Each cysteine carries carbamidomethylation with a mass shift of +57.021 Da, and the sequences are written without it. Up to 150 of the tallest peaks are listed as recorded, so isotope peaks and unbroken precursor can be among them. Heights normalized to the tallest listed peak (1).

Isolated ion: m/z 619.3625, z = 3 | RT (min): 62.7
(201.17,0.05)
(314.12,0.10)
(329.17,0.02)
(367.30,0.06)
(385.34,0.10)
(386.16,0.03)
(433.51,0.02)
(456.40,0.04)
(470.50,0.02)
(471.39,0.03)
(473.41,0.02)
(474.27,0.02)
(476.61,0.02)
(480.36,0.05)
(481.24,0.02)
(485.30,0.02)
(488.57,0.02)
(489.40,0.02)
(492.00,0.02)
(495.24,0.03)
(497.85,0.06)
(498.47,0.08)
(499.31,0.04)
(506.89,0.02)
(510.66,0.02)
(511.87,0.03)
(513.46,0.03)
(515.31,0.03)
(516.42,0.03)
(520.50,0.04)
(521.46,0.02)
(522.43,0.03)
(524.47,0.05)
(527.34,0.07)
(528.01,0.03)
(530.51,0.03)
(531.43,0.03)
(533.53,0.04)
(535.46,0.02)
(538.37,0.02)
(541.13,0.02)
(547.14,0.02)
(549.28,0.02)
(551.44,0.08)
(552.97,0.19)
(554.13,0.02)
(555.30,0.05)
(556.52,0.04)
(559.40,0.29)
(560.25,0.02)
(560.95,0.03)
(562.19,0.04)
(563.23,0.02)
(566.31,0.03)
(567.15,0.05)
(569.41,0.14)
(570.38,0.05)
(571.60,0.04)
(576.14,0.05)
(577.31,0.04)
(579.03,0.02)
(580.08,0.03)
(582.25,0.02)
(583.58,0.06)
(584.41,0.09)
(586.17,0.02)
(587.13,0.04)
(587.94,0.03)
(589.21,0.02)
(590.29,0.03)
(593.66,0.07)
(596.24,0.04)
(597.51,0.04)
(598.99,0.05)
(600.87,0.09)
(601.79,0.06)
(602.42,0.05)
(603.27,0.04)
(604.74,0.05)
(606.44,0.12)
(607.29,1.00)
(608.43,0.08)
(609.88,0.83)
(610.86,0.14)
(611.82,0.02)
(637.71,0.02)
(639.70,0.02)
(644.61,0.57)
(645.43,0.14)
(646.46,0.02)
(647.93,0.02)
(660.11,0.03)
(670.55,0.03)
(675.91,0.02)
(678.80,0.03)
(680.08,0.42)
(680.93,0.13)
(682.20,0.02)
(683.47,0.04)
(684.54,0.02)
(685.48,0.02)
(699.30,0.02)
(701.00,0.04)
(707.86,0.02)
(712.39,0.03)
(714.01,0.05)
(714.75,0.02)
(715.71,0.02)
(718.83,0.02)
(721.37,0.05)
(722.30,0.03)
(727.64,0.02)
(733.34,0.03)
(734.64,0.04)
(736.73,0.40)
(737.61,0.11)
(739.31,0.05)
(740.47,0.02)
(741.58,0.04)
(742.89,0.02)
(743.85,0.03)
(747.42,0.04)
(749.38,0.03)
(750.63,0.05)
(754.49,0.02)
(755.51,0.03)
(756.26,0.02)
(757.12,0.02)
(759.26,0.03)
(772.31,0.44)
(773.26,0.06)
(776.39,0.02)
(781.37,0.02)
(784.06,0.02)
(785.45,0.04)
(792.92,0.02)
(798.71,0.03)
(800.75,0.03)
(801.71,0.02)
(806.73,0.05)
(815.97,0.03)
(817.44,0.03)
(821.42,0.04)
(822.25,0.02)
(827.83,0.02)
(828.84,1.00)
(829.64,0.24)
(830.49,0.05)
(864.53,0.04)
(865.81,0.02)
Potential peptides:
#1 SILAIAGLGDADLSGKQVK (99%)
Mass error: +13.0 ppm; Explained intensity: 36%; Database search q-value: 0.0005; Observed mass: 1855.066 Da; Order taken from the database: S1-I2, G7-S14, G15-K19
Matched peaks:
559.40 → y5+
644.61 → y13++
680.08 → y14++
736.73 → y15++
772.31 → y16++
828.84 → y17++
552.97 → y17+++
201.17 → b2+
314.12 → b3+
385.34 → b4+
498.47 → b5+
569.41 → b6+
386.16 → b4+ isotope
560.25 → y5+ isotope
570.38 → b6+ isotope

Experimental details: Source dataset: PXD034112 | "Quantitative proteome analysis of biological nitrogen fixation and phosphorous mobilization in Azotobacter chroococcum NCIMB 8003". Cells washed in phosphate buffer, sonicated, proteins precipitated with 2D Clean-Up kit, resuspended in urea buffer; label-free LC-MS/MS on Orbitrap Fusion. Sample conditions: organism: Azotobacter chroococcum; strain: NCIMB 8003; material: cells. Enzyme: trypsin. Fragmentation: CID; instrument: Orbitrap Fusion. MS2 resolution: low (0.5 m/z tolerance).